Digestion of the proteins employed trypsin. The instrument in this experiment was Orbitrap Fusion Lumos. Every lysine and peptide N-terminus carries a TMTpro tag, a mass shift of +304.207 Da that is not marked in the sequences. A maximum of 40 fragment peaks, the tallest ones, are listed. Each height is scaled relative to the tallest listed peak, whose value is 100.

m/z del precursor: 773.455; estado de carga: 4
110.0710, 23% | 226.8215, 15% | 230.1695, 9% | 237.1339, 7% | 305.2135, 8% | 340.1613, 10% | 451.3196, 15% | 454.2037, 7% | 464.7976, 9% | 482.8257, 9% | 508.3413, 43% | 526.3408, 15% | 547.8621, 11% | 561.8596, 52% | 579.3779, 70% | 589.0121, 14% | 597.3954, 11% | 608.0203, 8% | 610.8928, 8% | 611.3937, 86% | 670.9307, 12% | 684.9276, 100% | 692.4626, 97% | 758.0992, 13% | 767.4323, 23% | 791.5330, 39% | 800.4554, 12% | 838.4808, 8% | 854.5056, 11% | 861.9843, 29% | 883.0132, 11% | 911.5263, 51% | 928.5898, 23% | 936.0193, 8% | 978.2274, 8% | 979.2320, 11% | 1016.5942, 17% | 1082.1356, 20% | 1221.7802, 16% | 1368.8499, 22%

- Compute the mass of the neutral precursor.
  Evaluating 4 × (m/z − 1.00728) gives 3089.791 Da.

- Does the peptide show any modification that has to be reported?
  No modifications to list.

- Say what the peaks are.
  451.3196  y1 +K
508.3413  y2 +G
579.3779  y3 +A
692.4626  y4 +I
791.5330  y5 +V
928.5898  y6 +H
464.7976  y6 2+
861.9843  y15 2+
482.8257  b3 2+ +KLN
526.3408  b4 2+ +S
561.8596  b5 2+ +A
1221.7802  b6 +V
611.3937  b6 2+
1368.8499  b7 +F
684.9276  b7 2+
854.5056  b11 2+
883.0132  b12 2+ +G
911.5263  b13 2+ +G
1016.5942  b15 2+ +PL
767.4323  b17 3+ +MH
800.4554  b18 3+ +V
237.1339  int(HV)
340.1613  int(PGGQ)
454.2037  int(PGGQGG)
110.0710  immonium H
305.2135  intact tag

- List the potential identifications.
  1) KLNSAVFPGGQGGPLMHVIAGK 99%

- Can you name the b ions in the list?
  b3, b4, b5, b6, b7, b11, b12, b13, b15, b17 and b18.

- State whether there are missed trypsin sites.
  1 in total, after K1.

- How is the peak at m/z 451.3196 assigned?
  The peak at m/z 451.3196 is assigned to y1, which represents the last residue (K), charge 1+.

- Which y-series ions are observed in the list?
  y1, y2, y3, y4, y5, y6 and y15.